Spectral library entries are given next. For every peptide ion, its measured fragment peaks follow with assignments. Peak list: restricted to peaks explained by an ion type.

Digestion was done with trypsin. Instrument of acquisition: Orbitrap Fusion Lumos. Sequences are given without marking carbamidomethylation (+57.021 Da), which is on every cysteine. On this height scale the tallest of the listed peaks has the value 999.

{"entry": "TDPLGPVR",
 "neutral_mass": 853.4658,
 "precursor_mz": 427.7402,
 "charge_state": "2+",
 "m_z": [155.082, 175.118, 183.149, 185.091, 189.087, 197.127, 199.071, 211.144, 213.087, 217.082, 254.149, 268.165, 274.183, 314.136, 354.213, 371.240, 411.235, 541.344, 638.396],
 "rel_int": [25, 106, 350, 39, 132, 18, 15, 107, 19, 112, 18, 24, 17, 22, 32, 74, 87, 577, 999],
 "label": ["internal GP", "y1", "internal PL-CO", "internal DP-CO", "a2", "internal PV", "b2-H2O", "internal PL", "internal DP", "b2", "internal GPV", "internal PLG", "y2", "b3", "y3-NH3", "y3", "y4-NH3", "y5", "y6"]}
Match confidence: 98%

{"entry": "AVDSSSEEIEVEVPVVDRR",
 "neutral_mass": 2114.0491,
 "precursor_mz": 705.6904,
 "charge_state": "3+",
 "m_z": [143.118, 171.112, 175.119, 203.067, 286.140, 331.218, 355.158, 371.216, 420.755, 599.327, 724.414, 741.438, 784.910, 1310.740, 1439.787, 1655.857, 1742.890, 1829.918, 1926.941, 1944.948],
 "rel_int": [345, 80, 39, 23, 47, 104, 22, 22, 20, 27, 40, 27, 39, 120, 93, 238, 287, 452, 188, 999],
 "label": ["a2", "b2", "y1", "internal DS", "b3", "y2", "b4-H2O", "y6++", "y7++", "y10++", "y6-NH3", "y6", "y13++", "y11", "y12", "y14", "y15", "y16", "y17-H2O", "y17"]}
Match confidence: 99%

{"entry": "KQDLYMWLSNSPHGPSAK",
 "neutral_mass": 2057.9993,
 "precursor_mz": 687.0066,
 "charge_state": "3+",
 "m_z": [101.071, 129.102, 130.086, 136.075, 147.112, 159.091, 347.189, 459.254, 596.312, 648.330, 693.369, 762.356, 779.370, 894.442, 965.450, 981.474, 1094.557],
 "rel_int": [999, 268, 153, 94, 222, 416, 54, 280, 112, 71, 237, 55, 352, 81, 203, 404, 166],
 "label": ["immonium Q", "y1-H2O", "y1-NH3", "immonium Y", "y1", "immonium W", "y7++", "y5", "y6", "b5", "y7", "b6-NH3", "b6", "y9", "b7", "y10", "y11"]}
Match confidence: 99%